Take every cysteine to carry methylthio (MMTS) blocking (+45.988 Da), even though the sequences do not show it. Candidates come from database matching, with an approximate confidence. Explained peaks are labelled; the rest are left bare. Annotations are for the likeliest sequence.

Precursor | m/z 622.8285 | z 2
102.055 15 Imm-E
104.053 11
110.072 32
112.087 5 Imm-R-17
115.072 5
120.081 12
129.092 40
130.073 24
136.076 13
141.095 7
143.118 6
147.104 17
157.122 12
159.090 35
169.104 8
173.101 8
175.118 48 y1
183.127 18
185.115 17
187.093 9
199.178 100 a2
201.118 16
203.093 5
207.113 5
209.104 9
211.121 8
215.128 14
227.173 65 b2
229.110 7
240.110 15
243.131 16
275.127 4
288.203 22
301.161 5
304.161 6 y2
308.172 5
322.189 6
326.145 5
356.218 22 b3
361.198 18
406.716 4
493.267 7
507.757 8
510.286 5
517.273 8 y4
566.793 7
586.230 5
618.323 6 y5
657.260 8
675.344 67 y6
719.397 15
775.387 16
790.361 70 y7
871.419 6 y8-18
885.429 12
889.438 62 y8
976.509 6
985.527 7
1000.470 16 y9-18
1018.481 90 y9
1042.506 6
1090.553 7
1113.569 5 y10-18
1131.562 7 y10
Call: LLEVDGTNVER (confidence 99%)
Formula: C52H89N15O20; Monoisotopic mass: 1243.6408 Da; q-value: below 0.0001; Neutral mass: 1243.642 Da; Order not fixed by the main ion series: N8-V9

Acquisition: Sample: Gallus gallus. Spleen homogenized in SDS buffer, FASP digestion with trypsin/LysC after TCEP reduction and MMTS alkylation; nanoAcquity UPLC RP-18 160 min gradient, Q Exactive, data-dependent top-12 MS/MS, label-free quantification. Digestion enzyme: trypsin. Analysis was carried out on Q Exactive.